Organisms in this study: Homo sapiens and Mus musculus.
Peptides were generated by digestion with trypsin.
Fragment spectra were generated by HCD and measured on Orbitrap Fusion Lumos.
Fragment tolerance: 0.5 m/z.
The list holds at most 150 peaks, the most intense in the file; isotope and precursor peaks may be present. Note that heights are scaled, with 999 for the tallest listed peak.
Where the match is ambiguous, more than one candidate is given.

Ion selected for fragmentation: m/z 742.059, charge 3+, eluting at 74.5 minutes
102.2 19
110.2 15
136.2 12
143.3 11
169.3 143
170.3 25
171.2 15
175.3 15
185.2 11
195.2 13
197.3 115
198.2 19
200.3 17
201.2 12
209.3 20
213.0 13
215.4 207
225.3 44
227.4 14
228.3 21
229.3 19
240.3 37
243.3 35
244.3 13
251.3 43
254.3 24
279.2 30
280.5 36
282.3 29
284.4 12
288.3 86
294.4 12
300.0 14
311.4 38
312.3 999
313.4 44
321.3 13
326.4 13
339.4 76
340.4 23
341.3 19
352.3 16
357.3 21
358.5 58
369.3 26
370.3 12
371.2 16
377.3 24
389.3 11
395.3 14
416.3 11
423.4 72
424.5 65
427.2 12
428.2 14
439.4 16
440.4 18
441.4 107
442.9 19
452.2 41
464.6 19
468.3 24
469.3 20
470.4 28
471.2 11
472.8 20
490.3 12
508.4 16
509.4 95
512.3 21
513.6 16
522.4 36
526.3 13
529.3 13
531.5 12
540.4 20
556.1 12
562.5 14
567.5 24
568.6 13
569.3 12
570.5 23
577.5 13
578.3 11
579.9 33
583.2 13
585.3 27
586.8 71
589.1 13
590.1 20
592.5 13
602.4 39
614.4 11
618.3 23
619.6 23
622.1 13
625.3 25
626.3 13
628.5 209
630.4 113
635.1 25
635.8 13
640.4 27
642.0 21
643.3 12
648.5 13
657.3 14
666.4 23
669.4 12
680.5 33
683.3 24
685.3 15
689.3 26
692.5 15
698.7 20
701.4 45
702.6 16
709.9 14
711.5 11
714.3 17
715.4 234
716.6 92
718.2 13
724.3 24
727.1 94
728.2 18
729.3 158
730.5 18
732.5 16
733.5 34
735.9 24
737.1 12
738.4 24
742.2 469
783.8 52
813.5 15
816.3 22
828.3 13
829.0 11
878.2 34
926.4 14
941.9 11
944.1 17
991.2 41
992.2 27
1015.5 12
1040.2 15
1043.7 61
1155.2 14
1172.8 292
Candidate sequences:
1. ELGGLGMLSMGHVLIPQSDLR picked at isotope +1 (high, 85%)
Modified residues: none
Bonds covered: 7 of 20
Precursor neutral mass: 2223.155 Da (M+1 peak)
Residues whose order the peaks leave open: E1-L2, G6-L8, S9-I15, Q17-D19, L20-R21
Peak assignments: y(2) (288.3) | y(5) (618.3) | y(6) (715.4) | y(13)++ (727.1) | y(19)++ (991.2) | b(2) (243.3) | b(4) (357.3) | b(5) (470.4) | b(5)-H2O (452.2) | b(6)-H2O (509.4) | b(7)-H2O (640.4) | a(7) (630.4) | b(5) isotope (471.2)